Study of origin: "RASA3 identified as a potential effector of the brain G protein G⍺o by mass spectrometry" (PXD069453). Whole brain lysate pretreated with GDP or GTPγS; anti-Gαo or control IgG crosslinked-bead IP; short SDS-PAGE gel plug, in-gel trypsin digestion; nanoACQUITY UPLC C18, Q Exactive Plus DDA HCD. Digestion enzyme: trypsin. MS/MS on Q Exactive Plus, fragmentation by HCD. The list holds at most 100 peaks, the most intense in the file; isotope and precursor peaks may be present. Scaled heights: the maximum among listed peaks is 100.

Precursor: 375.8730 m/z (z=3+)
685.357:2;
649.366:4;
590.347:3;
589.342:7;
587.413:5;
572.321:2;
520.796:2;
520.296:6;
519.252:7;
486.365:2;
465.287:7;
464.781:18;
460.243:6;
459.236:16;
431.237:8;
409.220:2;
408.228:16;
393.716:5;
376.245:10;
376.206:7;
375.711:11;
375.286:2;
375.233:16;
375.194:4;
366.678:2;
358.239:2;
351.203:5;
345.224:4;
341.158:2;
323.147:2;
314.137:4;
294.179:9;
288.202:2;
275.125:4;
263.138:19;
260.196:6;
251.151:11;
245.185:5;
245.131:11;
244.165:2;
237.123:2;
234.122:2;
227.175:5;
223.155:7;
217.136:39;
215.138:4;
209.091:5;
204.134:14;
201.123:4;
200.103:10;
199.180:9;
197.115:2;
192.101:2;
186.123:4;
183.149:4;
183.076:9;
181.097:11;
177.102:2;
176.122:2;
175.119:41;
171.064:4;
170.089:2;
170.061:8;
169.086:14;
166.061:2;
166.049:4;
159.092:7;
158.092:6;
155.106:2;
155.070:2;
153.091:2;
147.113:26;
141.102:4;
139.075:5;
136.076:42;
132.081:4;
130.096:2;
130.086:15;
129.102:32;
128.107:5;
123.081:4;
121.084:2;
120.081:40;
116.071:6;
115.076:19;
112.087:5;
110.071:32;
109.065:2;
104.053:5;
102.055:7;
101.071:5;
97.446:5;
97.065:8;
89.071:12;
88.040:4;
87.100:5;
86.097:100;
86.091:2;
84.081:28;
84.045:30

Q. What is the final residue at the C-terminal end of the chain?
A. K, that is, lysine.

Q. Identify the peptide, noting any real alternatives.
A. EPLHLQGFGK [99%]

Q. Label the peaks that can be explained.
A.
| m/z | ion |
|---|---|
| 84.045 | E-H2O immonium |
| 84.081 | K-NH3 immonium |
| 86.097 | L/I immonium |
| 87.100 | L/I immonium isotope |
| 101.071 | Q immonium |
| 102.055 | a1 |
| 110.071 | H immonium |
| 120.081 | F immonium |
| 121.084 | F immonium isotope |
| 129.102 | y1-H2O |
| 130.086 | y1-NH3 |
| 147.113 | y1 |
| 186.123 | y2-H2O |
| 204.134 | y2 |
| 209.091 | b2-H2O |
| 351.203 | y3 |
| 393.716 | y7^2+ |
| 408.228 | y4 |
| 459.236 | b4-H2O |
| 460.243 | b4-H2O isotope |
| 519.252 | y5-NH3 |
| 572.321 | b5-H2O |
| 589.342 | internal PLHLQ |
| 590.347 | internal PLHLQ isotope |
| 649.366 | y6 |

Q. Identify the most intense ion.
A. Peak at m/z 86.097, assigned L/I immonium: the immonium ion of leucine or isoleucine.

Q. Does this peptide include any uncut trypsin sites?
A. Missed cleavages: none.